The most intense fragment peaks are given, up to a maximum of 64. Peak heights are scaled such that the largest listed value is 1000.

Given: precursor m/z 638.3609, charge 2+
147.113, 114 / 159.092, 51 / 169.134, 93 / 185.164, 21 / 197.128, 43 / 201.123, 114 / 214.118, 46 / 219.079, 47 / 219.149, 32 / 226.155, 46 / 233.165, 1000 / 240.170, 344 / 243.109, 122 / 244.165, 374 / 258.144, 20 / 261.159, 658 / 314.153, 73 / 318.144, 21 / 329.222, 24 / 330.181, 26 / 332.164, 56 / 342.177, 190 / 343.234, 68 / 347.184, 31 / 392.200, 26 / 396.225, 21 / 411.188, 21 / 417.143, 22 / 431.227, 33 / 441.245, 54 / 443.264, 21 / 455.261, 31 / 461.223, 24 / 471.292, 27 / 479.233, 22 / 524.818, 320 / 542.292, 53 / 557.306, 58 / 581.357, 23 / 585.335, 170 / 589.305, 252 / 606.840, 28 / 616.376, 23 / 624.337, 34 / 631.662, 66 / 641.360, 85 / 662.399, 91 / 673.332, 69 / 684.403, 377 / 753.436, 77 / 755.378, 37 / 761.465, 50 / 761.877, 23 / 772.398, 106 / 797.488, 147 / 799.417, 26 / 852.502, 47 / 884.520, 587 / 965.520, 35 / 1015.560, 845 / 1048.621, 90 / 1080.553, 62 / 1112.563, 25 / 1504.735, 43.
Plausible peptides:
* FLMSLVNQVPK 0.99
Formula: C59H98N14O15S; Theoretical neutral mass: 1274.7057 Da; Precursor mass error: +1.2 ppm; Intensity explained: 69%; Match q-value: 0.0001; Species: Mus musculus; Precursor neutral mass: 1274.707 Da; Order not fixed by the main ion series: F1-L2
What each peak is:
* 147.113 = y1
* 169.134 = int(VP-CO)
* 197.128 = int(VP)
* 201.123 = int(SL)
* 214.118 = int(VN)
* 219.079 = int(MS)
* 226.155 = y2-H2O
* 233.165 = a2
* 243.109 = int(NQ)
* 244.165 = y2
* 261.159 = b2
* 314.153 = int(LMS-H2O)
* 332.164 = int(LMS)
* 342.177 = int(VNQ)
* 343.234 = y3
* 392.200 = b3
* 441.245 = int(VNQV)
* 455.261 = int(LVNQ)
* 461.223 = b4-H2O
* 471.292 = y4
* 479.233 = b4
* 585.335 = y5
* 684.403 = y6
* 797.488 = y7
* 884.520 = y8
* 1015.560 = y9

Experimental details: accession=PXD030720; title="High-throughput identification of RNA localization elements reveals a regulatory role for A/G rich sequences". The sample is from Mus musculus. The sample: material: RNA pull-down eluate from differentiated neuronal cell lysate; extract: desthiobiotinylated RNA affinity purification. The proteins were cleaved with trypsin. Which instrument? Q Exactive HF. Multiply charged fragments may be listed at their singly charged m/z, since the data were charge-deconvoluted.